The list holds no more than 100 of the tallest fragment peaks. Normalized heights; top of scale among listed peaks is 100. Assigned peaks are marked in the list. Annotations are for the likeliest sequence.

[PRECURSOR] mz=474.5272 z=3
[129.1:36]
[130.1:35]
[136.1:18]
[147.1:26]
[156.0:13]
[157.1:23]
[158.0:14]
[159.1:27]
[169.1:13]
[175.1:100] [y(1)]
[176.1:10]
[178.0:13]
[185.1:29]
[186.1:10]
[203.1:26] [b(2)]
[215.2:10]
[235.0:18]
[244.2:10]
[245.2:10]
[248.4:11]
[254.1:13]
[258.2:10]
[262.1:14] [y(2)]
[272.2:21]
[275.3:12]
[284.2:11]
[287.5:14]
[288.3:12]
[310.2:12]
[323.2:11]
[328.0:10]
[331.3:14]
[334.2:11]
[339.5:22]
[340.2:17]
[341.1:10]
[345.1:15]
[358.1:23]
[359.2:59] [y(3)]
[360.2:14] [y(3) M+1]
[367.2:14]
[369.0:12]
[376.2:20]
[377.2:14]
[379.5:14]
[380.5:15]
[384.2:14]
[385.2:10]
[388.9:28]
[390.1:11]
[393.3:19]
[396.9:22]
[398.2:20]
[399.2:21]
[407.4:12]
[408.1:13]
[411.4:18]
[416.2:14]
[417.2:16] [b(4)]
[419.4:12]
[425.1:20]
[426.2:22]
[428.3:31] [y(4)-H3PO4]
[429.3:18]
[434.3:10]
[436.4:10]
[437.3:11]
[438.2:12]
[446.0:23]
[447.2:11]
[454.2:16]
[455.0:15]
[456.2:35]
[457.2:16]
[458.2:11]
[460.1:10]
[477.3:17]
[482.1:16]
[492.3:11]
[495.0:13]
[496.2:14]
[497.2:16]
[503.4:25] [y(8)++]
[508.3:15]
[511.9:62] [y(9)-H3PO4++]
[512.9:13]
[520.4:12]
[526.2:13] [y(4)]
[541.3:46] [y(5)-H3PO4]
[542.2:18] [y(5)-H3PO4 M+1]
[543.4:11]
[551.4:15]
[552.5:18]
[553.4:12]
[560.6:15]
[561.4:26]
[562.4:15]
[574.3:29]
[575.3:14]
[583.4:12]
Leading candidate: DSVDDNHLS(ph)PSR - very high, 98%
Mods: phosphorylation on S9
Chemical formula: C53H85N18O26P
Calculated mass: 1420.5620 Da
Intensity explained: 23%
Bonds covered: 6 of 11
Protein: Potassium voltage-gated channel subfamily B member 2 (Kcnb2, A6H8H5)
Location: 480-491

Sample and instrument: The sample is from Mus musculus. Acquired on Orbitrap Fusion Lumos. MS2 resolution: low (0.5 m/z tolerance).